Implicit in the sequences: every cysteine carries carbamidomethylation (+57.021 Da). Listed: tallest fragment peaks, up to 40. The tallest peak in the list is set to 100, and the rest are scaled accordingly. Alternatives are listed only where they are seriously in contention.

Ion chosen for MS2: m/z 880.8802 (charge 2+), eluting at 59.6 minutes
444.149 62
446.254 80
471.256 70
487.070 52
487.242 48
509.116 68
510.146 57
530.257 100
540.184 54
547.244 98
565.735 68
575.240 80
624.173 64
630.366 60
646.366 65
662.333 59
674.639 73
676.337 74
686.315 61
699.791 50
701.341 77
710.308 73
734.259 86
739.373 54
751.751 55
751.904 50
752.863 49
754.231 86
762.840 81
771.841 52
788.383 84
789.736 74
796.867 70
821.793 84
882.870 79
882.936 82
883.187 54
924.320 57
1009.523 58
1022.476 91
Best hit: SMMCNEQAYSLAVEK
Posterior probability: 0.20
Other contenders: SMMCNEQAYSIAVEK [0.20]; another sequence or form [0.60]
Precursor neutral mass: 1759.746 Da
Peaks accounted for, taking the likeliest candidate: {"446.254": "y4", "510.146": "b4", "646.366": "y6", "762.840": "y13-18^2", "771.841": "y13^2"}

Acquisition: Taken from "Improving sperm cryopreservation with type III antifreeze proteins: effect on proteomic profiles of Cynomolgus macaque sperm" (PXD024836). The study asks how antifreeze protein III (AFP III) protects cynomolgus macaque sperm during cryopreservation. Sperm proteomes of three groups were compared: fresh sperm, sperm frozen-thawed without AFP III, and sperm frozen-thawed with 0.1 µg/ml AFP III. Sample conditions: organism: Macaca fascicularis; material: sperm. Digestion was done with trypsin. Mass spectrometer used: timsTOF Pro.